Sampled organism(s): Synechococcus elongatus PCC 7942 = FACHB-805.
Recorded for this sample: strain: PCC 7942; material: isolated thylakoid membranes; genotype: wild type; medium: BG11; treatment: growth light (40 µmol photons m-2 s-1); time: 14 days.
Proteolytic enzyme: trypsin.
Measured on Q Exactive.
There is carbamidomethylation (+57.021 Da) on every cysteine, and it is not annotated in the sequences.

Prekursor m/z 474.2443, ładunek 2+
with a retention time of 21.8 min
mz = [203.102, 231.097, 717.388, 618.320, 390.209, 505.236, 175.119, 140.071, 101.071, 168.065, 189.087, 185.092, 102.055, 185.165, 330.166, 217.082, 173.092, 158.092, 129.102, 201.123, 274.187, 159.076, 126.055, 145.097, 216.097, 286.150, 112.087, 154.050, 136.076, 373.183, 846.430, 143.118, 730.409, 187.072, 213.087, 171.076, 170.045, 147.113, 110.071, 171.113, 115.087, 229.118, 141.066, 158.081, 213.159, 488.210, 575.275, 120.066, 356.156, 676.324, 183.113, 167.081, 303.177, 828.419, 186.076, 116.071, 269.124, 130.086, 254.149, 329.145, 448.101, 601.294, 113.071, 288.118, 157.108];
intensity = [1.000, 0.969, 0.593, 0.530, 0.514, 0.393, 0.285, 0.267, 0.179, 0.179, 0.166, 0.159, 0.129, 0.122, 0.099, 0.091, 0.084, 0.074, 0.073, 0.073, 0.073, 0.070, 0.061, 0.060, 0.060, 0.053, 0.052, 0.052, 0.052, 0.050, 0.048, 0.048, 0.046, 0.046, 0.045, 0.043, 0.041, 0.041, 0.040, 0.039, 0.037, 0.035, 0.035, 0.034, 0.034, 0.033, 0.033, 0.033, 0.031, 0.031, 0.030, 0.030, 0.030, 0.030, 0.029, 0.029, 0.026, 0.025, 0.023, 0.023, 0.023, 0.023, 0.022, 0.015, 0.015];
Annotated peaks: 175.12 y1 +R, 303.18 y2 +Q, 390.21 y3 +S, 505.24 y4 +D, 618.32 y5 +I, 717.39 y6 +V, 846.43 y7 +E, 231.10 b2 +TE, 330.17 b3 +V, 157.11 y1-H2O, 158.09 y1-NH3, 286.15 y2-NH3, 373.18 y3-NH3, 488.21 y4-NH3, 601.29 y5-NH3, 828.42 y7-H2O, 213.09 b2-H2O, 203.10 a2, 185.17 internal VI-CO, 201.12 internal EV-CO, 213.16 internal VI, 216.10 internal SQ, 229.12 internal EV, 101.07 Q immonium, 102.06 E immonium, 112.09 R-NH3 immonium
ID: TEVIDSQR
P(correct): 99%
Calculated mass: 946.4720 Da; Peptide ends: one end was not made by the enzyme; Order not shown by the fragments: none